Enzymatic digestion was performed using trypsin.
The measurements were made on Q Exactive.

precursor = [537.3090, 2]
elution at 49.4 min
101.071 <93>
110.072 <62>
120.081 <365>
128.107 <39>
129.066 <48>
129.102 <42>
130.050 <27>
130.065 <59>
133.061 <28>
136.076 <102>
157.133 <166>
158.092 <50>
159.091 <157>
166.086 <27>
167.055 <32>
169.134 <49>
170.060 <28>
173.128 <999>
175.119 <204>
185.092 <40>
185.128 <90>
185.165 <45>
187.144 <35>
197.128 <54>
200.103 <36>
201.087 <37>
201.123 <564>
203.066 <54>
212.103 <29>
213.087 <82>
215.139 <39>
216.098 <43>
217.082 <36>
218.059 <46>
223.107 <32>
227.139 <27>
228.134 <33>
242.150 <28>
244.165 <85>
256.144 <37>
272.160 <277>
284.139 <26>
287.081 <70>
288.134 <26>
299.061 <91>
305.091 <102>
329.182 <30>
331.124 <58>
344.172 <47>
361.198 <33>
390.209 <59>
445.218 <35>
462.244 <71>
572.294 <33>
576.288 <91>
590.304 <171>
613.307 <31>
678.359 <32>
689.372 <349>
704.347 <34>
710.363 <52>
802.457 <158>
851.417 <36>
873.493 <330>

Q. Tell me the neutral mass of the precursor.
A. It comes to 1072.603 Da, via (m/z − 1.00728) × 2.

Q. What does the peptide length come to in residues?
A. 9 amino acid residues.

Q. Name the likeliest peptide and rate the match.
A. SLAIVQTWR
Confidence: firm, 99%
Next best: n/a

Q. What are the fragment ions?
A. 101.07 is imm. Q | 157.13 is int(LA-CO) | 158.09 is y1-NH3 | 159.09 is imm. W | 173.13 is a2 | 175.12 is y1 | 185.13 is int(LA) | 201.12 is b2 | 228.13 is int(VQ) | 244.17 is a3 | 272.16 is b3 | 288.13 is int(TW) | 329.18 is int(VQT) | 344.17 is y2-NH3 | 361.20 is y2 | 445.22 is y3-NH3 | 462.24 is y3 | 572.29 is y4-H2O | 590.30 is y4 | 689.37 is y5 | 802.46 is y6 | 873.49 is y7

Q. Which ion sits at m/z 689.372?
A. Ion y5 is the peak at m/z 689.372: the last 5 residues (VQTWR), charge 1+.